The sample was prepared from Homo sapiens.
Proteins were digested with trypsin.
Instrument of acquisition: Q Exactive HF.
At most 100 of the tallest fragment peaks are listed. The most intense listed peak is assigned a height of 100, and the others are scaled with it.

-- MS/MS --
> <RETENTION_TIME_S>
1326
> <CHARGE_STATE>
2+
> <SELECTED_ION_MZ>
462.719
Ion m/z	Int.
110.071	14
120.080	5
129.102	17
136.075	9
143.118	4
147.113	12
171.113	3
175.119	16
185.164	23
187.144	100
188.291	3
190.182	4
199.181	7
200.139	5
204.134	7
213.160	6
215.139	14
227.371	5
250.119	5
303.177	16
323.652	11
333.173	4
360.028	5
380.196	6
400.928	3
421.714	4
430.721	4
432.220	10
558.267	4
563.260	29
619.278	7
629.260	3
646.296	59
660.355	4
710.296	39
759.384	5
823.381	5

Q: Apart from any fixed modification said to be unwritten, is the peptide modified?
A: Yes (oxidation on M3).

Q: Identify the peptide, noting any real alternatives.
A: TLM[Oxidation]MEQR
How sure: very high, 98%

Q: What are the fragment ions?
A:
* 175.119 = y1
* 187.144 = a2
* 215.139 = b2
* 303.177 = y2
* 430.721 = parent-64^2+
* 432.220 = y3
* 563.260 = y4
* 646.296 = y5-64
* 710.296 = y5
* 759.384 = y6-64
* 823.381 = y6

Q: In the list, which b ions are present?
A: b2.